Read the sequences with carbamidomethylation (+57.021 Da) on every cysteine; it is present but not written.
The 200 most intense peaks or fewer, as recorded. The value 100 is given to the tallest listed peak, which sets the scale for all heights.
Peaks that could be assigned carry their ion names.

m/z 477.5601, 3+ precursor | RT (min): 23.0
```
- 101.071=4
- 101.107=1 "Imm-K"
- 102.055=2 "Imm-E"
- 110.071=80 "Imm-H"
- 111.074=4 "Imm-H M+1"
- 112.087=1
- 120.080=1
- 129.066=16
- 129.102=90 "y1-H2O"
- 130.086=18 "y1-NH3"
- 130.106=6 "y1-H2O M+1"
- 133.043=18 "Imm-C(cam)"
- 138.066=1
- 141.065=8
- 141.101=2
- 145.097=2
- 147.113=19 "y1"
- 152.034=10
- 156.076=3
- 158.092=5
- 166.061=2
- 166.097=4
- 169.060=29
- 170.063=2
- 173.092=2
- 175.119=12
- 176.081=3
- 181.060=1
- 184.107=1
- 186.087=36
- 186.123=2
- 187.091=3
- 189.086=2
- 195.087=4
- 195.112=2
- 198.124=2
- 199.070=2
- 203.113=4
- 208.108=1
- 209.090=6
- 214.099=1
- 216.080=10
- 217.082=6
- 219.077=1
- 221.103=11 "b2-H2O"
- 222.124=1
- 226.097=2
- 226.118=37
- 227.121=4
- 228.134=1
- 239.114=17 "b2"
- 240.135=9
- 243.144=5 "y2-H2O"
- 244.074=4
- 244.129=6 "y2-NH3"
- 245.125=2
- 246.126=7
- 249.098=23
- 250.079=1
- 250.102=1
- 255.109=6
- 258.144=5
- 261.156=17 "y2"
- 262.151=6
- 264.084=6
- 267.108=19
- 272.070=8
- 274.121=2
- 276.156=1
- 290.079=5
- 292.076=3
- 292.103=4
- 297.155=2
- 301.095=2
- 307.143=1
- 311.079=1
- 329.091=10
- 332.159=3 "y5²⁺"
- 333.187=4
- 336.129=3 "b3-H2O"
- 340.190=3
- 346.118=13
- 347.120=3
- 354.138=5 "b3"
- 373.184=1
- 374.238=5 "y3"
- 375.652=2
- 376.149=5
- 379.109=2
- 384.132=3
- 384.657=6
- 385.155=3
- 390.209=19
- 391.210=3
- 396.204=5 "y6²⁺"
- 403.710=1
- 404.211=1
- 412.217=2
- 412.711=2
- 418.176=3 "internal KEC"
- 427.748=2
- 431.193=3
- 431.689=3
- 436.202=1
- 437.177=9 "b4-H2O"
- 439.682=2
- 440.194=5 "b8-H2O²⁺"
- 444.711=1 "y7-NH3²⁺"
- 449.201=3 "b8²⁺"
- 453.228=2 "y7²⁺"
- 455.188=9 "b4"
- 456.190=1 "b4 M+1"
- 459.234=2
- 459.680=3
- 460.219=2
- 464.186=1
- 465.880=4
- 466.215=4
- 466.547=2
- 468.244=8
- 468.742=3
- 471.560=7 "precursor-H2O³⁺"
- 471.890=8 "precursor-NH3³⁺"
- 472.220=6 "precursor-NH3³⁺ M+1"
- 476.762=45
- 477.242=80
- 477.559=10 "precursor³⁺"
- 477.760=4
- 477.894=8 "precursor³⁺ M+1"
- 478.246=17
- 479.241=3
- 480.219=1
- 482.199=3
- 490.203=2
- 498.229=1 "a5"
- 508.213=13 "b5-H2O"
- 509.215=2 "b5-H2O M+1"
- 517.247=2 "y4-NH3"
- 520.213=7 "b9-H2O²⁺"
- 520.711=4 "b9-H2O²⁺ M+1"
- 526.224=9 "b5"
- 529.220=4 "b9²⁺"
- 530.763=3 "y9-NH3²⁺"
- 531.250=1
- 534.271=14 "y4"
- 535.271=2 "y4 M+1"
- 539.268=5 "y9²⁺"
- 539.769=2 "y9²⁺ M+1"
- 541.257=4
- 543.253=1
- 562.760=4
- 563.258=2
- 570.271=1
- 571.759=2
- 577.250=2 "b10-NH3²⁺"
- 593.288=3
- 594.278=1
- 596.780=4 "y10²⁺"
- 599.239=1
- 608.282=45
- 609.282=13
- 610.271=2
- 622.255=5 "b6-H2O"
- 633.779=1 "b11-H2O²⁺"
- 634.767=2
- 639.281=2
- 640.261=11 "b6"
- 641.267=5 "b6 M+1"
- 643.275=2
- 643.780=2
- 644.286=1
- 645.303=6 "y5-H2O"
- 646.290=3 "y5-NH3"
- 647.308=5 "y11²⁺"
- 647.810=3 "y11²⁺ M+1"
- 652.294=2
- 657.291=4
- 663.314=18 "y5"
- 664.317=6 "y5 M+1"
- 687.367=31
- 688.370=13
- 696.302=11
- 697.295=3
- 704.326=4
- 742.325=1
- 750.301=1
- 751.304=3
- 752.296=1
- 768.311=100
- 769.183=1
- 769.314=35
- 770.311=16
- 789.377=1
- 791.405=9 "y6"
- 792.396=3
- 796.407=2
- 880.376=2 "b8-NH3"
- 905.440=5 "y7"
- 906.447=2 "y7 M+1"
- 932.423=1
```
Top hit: HTDTANKECINK
Conf.: very strong, 99%
Mods: only the fixed ones | Theoretical neutral mass: 1429.6620 Da | Mass error: -2.4 ppm | Intensity explained: 36% | Backbone bonds with an ion: 11 of 11 | From protein: Zinc finger C3H1 domain-containing protein (ZFC3H1, O60293) | Protein positions: 1060-1071 | Precursor neutral mass: 1429.658 Da | Order taken from the database: none

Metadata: The sample originates from Homo sapiens. enzyme=trypsin. Fragmentation used: HCD.